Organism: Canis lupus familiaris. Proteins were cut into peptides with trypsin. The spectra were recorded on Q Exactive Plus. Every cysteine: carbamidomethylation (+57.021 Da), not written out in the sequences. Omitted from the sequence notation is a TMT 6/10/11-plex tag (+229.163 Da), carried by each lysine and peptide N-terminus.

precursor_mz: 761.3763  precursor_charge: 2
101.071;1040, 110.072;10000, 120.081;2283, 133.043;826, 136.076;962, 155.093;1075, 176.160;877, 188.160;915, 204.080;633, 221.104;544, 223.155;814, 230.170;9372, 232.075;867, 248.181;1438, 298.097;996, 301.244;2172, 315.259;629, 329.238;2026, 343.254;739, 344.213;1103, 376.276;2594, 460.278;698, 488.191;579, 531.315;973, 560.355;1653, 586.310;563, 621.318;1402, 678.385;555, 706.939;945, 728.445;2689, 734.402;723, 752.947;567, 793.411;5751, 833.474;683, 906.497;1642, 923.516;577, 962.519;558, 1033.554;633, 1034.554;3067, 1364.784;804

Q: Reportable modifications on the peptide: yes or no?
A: No modification to report.

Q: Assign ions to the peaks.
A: Imm-Q (101.071), Imm-H (110.072), Imm-F (120.081), Imm-C(cam) (133.043), whole tag (230.170), a1 (315.259), b1 (343.254), y4 (488.191), b3 (531.315), b8(2+) (586.310), b4 (678.385), b5 (793.411), b6 (906.497), b7 (1034.554)

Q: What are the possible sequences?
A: LGMFDIQHCAT (prob. 99%)

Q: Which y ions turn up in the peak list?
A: y4.

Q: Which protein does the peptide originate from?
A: Serpin family A member 11 (A0A8C0MU33), residues 336 to 346 (not unique: other genes encoding it, 4).

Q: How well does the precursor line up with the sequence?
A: The error is +4.1 ppm relative to the theoretical m/z of 761.3732.

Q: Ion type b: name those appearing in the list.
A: b1, b3, b4, b5, b6, b7 and b8.